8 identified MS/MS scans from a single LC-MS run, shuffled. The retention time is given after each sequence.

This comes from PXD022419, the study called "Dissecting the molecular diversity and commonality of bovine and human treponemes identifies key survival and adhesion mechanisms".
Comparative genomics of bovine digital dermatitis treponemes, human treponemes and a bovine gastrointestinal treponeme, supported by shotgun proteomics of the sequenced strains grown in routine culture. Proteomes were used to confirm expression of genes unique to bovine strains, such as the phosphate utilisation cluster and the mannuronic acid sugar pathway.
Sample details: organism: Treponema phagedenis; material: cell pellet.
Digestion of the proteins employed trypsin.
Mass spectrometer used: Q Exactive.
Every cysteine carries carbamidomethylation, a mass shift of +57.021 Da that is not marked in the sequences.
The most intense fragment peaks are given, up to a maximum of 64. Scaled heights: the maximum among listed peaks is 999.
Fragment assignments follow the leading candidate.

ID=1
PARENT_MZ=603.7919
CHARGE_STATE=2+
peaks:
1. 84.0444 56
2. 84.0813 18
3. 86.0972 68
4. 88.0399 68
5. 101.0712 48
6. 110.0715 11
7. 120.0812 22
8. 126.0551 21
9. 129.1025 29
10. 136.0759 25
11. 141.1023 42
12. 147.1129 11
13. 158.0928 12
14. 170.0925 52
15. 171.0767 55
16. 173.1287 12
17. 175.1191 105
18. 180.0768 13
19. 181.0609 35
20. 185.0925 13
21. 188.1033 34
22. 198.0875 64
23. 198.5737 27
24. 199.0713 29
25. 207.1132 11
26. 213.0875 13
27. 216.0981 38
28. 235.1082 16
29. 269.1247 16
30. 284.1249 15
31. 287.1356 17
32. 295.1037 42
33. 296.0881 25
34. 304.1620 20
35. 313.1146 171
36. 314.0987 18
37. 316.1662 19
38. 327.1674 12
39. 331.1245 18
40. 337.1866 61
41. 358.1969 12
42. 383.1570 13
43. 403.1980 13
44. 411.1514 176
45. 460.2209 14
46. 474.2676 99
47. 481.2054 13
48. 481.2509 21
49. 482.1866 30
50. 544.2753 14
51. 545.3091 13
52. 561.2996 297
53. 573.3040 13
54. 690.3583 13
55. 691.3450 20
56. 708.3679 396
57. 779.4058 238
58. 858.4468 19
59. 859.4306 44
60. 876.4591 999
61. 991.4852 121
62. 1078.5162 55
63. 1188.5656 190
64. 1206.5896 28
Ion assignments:
m/z 876.4591: y8
m/z 708.3679: y6
m/z 561.2996: y5
m/z 779.4058: y7
m/z 411.1514: b4-NH3
m/z 313.1146: b3-H2O
m/z 991.4852: y9
m/z 175.1191: y1
m/z 474.2676: y4
m/z 88.0399: imm D
m/z 86.0972: imm L/I
m/z 198.0875: b2-H2O
m/z 84.0444: imm E-H2O
m/z 1078.5162: y10
m/z 101.0712: a1
m/z 859.4306: y8-NH3
m/z 216.0981: b2
m/z 188.1033: a2
m/z 482.1866: b5-NH3
m/z 199.0713: b2-NH3
m/z 120.0812: imm F
m/z 691.3450: y6-NH3
m/z 304.1620: y2
m/z 858.4468: y8-H2O
m/z 316.1662: int(PAF)
m/z 331.1245: b3
m/z 314.0987: b3-NH3
m/z 287.1356: y2-NH3
m/z 235.1082: int(FS)
m/z 284.1249: int(DPA)
m/z 460.2209: int(PAFSG)
m/z 544.2753: y5-NH3
m/z 185.0925: int(DP-CO)
m/z 213.0875: int(DP)
m/z 573.3040: int(PAFSGI)
m/z 403.1980: int(PAFS)
m/z 481.2054: b5-H2O
m/z 690.3583: y6-H2O
m/z 158.0928: y1-NH3
m/z 207.1132: int(FS-CO)
Candidates, best first:
1. QSDPAFSGIER [very high]
Elution time: 37.4 minutes

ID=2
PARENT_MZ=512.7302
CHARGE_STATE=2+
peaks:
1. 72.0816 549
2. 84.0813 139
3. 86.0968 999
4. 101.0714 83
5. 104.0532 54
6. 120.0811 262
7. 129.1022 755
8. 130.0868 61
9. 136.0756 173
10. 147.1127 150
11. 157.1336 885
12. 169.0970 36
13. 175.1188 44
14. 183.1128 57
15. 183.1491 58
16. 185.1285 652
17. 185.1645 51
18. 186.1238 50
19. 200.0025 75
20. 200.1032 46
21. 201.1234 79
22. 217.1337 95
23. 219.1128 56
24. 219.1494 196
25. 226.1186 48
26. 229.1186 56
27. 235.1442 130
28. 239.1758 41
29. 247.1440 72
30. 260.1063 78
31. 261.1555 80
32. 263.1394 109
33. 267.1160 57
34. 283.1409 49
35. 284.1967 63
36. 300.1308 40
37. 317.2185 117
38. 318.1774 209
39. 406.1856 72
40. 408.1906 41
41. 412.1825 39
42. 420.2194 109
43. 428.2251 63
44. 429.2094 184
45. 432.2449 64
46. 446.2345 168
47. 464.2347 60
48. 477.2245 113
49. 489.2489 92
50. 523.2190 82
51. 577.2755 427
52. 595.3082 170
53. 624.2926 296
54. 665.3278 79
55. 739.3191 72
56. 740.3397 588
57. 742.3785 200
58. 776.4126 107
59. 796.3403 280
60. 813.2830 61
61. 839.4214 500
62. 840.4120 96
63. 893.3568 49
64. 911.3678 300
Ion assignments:
m/z 86.0968: imm L/I
m/z 911.3678: y8
m/z 624.2926: y5
m/z 796.3403: y7
m/z 120.0811: imm F
m/z 477.2245: y4
m/z 201.1234: a2
m/z 406.1856: y3
m/z 739.3191: y6
m/z 229.1186: b2
m/z 893.3568: y8-H2O
m/z 175.1188: y1
Candidates, best first:
1. IDGDFAACR [very high]
Likely interfering peptide: ALVYMQGNK, charge 2, m/z 512.27; its peaks: y1 147.1127, b2 185.1285, y2 261.1555, b3 284.1967, y3 318.1774, y4 446.2345, y5 577.2755, y6 740.3397
Elution time: 32.9 minutes

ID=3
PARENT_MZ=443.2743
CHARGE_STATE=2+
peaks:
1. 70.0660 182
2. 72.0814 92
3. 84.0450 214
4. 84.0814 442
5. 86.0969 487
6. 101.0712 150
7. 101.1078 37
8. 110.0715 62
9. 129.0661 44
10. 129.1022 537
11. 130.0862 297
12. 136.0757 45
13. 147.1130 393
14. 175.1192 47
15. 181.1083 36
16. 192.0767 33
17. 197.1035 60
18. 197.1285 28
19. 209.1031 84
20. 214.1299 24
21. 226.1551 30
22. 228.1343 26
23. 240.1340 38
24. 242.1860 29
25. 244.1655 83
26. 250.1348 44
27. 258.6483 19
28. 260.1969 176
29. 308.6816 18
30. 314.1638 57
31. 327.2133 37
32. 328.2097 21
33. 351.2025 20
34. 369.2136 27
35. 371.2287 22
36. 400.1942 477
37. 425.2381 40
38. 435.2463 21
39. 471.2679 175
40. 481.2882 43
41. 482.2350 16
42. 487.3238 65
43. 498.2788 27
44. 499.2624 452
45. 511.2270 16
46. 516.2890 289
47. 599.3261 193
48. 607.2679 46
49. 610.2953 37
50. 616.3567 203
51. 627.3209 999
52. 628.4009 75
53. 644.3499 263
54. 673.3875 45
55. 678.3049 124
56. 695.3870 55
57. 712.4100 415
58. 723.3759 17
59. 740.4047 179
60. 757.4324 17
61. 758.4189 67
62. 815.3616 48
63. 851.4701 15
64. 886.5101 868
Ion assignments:
m/z 129.1022: y1-H2O
m/z 86.0969: imm L/I
m/z 84.0814: imm K-NH3
m/z 147.1130: y1
m/z 130.0862: y1-NH3
m/z 84.0450: imm E-H2O
m/z 70.0660: imm P
m/z 740.4047: y7-NH3
m/z 260.1969: y2
m/z 72.0814: imm V
m/z 628.4009: y6
m/z 240.1340: b2-H2O
m/z 101.1078: a1
m/z 242.1860: y2-H2O
m/z 369.2136: int(PVAT)
m/z 757.4324: y7
Candidates, best first:
1. KEPVATIK [very high]
Likely interfering peptide: GRADVQLK, charge 2, m/z 443.76; its peaks: b2 214.1299, b4 400.1942, y4 487.3238, b5 499.2624, b6 627.3209, y6 673.3875
Elution time: 17.9 minutes

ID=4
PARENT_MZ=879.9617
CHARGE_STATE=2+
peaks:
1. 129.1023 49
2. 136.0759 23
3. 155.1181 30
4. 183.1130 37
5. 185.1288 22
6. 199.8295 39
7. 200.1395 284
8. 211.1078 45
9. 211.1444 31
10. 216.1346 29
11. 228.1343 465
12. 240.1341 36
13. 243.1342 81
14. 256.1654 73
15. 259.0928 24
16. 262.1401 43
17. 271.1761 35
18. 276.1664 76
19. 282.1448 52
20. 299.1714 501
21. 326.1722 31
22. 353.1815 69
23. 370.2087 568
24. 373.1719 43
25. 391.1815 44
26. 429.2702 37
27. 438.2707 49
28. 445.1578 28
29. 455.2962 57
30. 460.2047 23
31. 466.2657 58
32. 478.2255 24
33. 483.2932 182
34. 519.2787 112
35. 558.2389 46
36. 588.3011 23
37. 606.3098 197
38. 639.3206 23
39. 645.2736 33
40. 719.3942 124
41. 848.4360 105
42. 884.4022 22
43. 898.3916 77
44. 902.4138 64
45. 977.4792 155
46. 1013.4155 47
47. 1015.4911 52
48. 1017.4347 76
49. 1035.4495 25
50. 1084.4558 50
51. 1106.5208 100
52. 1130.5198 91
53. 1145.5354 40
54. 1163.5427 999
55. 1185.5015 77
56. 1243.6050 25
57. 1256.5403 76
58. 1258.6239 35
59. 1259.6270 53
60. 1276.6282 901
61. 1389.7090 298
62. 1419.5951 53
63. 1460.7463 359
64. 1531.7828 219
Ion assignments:
m/z 1163.5427: y10
m/z 1276.6282: y11
m/z 370.2087: b4
m/z 299.1714: b3
m/z 228.1343: b2
m/z 1460.7463: y13
m/z 1389.7090: y12
m/z 200.1395: a2
m/z 1531.7828: y14
m/z 606.3098: y5
m/z 483.2932: b5
m/z 977.4792: y8
m/z 719.3942: y6
m/z 519.2787: y4
m/z 848.4360: y7
m/z 1106.5208: y9
m/z 243.1342: int(EL)
m/z 256.1654: int(LAA)
m/z 353.1815: b4-NH3
m/z 466.2657: b5-NH3
m/z 455.2962: a5
m/z 1259.6270: y11-H2O 13C
m/z 282.1448: b3-NH3
m/z 129.1023: y1-H2O
m/z 211.1078: b2-NH3
m/z 391.1815: y3
m/z 262.1401: y2
m/z 373.1719: y3-H2O
m/z 1145.5354: y10-H2O
m/z 271.1761: a3
m/z 1258.6239: y11-H2O
m/z 216.1346: int(SK)
m/z 445.1578: int(GEEE)
m/z 259.0928: int(EE)
m/z 460.2047: int(SKED)
m/z 588.3011: y5-H2O
m/z 185.1288: int(LA)
Candidates, best first:
1. NLAAIIGEEELSKEDK [very high]
Elution time: 50.6 minutes

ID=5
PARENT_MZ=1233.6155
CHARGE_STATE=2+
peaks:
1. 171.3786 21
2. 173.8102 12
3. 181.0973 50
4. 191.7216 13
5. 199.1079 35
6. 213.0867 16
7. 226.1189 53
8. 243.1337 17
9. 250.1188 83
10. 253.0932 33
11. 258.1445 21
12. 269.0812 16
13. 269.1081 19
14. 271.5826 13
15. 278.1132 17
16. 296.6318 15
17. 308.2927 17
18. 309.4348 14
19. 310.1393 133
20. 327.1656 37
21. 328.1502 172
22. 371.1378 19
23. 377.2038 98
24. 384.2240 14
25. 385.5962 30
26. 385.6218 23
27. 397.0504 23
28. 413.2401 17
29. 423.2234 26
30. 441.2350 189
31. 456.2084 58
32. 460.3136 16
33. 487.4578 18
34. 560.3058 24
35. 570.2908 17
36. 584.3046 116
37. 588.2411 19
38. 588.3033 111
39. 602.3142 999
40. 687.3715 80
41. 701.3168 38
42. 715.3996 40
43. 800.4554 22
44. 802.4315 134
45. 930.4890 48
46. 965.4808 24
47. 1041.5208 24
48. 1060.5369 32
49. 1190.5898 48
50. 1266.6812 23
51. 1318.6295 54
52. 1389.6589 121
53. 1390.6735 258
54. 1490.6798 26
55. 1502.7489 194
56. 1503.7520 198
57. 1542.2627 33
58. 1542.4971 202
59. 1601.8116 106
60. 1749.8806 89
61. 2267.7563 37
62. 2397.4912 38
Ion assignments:
m/z 602.3142: y5
m/z 1390.6735: b12-H2O
m/z 1503.7520: y13 13C
m/z 1502.7489: y13
m/z 441.2350: int(PTEL)
m/z 328.1502: int(PTE)
m/z 802.4315: y7
m/z 310.1393: int(PTE-H2O)
m/z 1389.6589: y12
m/z 584.3046: y5-H2O
m/z 588.3033: int(PTELF)
m/z 1601.8116: y14
m/z 377.2038: y3
m/z 250.1188: a2
m/z 687.3715: int(PTELFV)
m/z 456.2084: int(PQTE)
m/z 1318.6295: y11
m/z 226.1189: int(PQ)
m/z 181.0973: int(PT-H2O)
m/z 930.4890: y8
m/z 715.3996: y6
m/z 701.3168: b6-NH3
m/z 327.1656: int(PQT)
m/z 199.1079: int(PT)
m/z 1060.5369: b9-NH3
m/z 1041.5208: y9-NH3
m/z 258.1445: y2-H2O
m/z 278.1132: b2
m/z 243.1337: int(EL)
m/z 413.2401: int(VIAE)
Candidates, best first:
1. NYPTELFVIAEMQQSLPQTEK [very high]
Elution time: 76.3 minutes

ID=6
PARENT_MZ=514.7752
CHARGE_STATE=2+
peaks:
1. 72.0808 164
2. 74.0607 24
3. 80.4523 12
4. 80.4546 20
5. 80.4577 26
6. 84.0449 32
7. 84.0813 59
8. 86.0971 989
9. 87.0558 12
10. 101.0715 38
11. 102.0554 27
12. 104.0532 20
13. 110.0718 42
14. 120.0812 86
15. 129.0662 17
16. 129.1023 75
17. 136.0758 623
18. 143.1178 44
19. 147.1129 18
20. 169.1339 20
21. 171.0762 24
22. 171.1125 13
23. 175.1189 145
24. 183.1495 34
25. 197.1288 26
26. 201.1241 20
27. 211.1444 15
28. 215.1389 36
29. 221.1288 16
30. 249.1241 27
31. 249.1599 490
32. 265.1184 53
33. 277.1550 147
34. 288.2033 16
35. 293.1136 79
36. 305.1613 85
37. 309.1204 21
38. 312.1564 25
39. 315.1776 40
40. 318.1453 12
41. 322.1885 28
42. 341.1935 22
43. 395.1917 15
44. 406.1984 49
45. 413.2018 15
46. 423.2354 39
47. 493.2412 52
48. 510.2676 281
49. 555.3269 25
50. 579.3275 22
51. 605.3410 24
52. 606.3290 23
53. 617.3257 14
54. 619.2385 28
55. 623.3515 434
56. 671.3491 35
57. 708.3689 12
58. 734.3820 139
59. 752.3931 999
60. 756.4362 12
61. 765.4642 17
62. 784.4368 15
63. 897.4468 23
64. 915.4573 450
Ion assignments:
m/z 752.3931: y6
m/z 86.0971: imm L/I
m/z 136.0758: imm Y
m/z 249.1599: a2
m/z 915.4573: y7
m/z 623.3515: y5
m/z 510.2676: y4
m/z 277.1550: b2
m/z 175.1189: y1
m/z 734.3820: y6-H2O
m/z 120.0812: imm F
m/z 305.1613: y2-NH3
m/z 293.1136: int(YE)
m/z 265.1184: int(YE-CO)
m/z 493.2412: y4-NH3
m/z 406.1984: b3
m/z 423.2354: y3
m/z 84.0449: imm E-H2O
m/z 322.1885: y2
m/z 102.0554: imm E
m/z 249.1241: int(TF)
m/z 605.3410: y5-H2O
m/z 74.0607: imm T
m/z 606.3290: y5-NH3
m/z 897.4468: y7-H2O
m/z 201.1241: int(IS)
m/z 221.1288: int(TF-CO)
Candidates, best first:
1. IYEISTFR [very high]
Elution time: 46.5 minutes

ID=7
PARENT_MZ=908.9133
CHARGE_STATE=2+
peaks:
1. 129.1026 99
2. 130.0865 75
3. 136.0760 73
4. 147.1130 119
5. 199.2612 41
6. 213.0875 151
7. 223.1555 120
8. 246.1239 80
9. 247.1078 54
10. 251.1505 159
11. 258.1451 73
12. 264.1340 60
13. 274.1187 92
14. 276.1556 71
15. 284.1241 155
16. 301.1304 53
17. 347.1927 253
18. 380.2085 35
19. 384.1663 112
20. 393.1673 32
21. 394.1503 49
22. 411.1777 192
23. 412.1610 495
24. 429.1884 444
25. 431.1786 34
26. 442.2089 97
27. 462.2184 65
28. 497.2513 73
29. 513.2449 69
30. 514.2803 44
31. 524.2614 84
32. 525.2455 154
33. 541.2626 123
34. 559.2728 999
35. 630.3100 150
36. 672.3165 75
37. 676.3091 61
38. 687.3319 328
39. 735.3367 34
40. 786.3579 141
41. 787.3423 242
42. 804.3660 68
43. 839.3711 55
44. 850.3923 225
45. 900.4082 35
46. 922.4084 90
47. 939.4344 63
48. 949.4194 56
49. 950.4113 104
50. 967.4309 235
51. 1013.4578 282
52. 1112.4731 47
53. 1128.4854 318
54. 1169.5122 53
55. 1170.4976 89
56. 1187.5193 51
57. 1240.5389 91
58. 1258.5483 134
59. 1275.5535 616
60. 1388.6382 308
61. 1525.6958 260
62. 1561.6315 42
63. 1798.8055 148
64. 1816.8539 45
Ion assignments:
m/z 559.2728: y5
m/z 1275.5535: y11
m/z 412.1610: b3-NH3
m/z 429.1884: b3
m/z 687.3319: y7
m/z 1128.4854: y10
m/z 1388.6382: y12
m/z 1013.4578: y9
m/z 1525.6958: y13
m/z 347.1927: y3
m/z 787.3423: b6-NH3
m/z 967.4309: b7
m/z 850.3923: y8
m/z 411.1777: b3-H2O
m/z 251.1505: int(HL)
m/z 284.1241: int(APD)
m/z 525.2455: b4-NH3
m/z 213.0875: int(PD)
m/z 630.3100: y6
m/z 786.3579: b6-H2O
m/z 1258.5483: b10
m/z 541.2626: y5-H2O
m/z 223.1555: int(HL-CO)
m/z 147.1130: y1
m/z 950.4113: b7-NH3
m/z 129.1026: y1-H2O
m/z 274.1187: b2-H2O
m/z 1240.5389: b10-H2O
m/z 1170.4976: b9-NH3
m/z 524.2614: b4-H2O
m/z 130.0865: y1-NH3
m/z 672.3165: b5-NH3
m/z 258.1451: y2-H2O
m/z 136.0760: imm Y
m/z 276.1556: y2
m/z 513.2449: int(HLFD)
m/z 804.3660: b6
m/z 462.2184: y4
m/z 939.4344: a7
m/z 264.1340: a2
m/z 949.4194: b7-H2O
m/z 1169.5122: b9-H2O
m/z 301.1304: int(YH)
m/z 1187.5193: b9
m/z 900.4082: precursor-NH3²⁺
Candidates, best first:
1. QYHLFDYYGAPDAEK [very high]
Elution time: 51.3 minutes

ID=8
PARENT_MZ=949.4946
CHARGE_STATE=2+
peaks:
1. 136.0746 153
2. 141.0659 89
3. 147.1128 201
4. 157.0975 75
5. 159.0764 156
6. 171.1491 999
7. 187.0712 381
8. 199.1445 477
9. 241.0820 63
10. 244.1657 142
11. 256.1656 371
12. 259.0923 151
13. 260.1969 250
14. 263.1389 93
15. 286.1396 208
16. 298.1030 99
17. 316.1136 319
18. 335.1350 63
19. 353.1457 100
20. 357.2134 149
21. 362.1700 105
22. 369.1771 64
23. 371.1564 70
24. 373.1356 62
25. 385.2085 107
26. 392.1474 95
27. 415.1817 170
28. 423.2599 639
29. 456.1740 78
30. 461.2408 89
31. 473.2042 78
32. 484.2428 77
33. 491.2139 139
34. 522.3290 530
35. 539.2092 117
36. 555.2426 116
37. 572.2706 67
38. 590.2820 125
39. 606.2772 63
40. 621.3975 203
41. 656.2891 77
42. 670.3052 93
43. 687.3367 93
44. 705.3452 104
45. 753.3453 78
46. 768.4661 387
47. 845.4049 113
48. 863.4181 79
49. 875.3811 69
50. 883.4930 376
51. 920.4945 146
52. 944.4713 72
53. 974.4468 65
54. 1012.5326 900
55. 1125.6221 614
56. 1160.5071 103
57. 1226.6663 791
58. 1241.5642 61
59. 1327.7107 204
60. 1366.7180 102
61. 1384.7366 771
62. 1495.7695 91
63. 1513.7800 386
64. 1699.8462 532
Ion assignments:
m/z 171.1491: a2
m/z 1012.5326: y8
m/z 1226.6663: y10
m/z 1384.7366: y12
m/z 423.2599: y3
m/z 1125.6221: y9
m/z 1699.8462: y15
m/z 522.3290: y4
m/z 199.1445: b2
m/z 768.4661: y6
m/z 1513.7800: y13
m/z 187.0712: int(GE)
m/z 883.4930: y7
m/z 256.1656: b3
m/z 316.1136: int(GEE)
m/z 260.1969: y2
m/z 286.1396: int(VGE)
m/z 1327.7107: y11
m/z 621.3975: y5
m/z 147.1128: y1
m/z 415.1817: int(VGEE)
m/z 159.0764: int(GT)
m/z 136.0746: imm Y
m/z 259.0923: int(EE)
m/z 357.2134: a4
m/z 491.2139: int(EDFV)
m/z 385.2085: b4
m/z 362.1700: int(DFV)
m/z 1366.7180: y12-H2O
m/z 298.1030: int(GEE-H2O)
m/z 392.1474: int(EDF)
m/z 263.1389: int(VY)
m/z 1495.7695: y13-H2O
m/z 461.2408: int(DFVV)
m/z 141.0659: int(GT-H2O)
m/z 157.0975: int(VG)
m/z 241.0820: int(EE-H2O)
m/z 373.1356: int(GEEG)
Candidates, best first:
1. VVGEEGTTIEDFVVYLK [very high]
Elution time: 74.5 minutes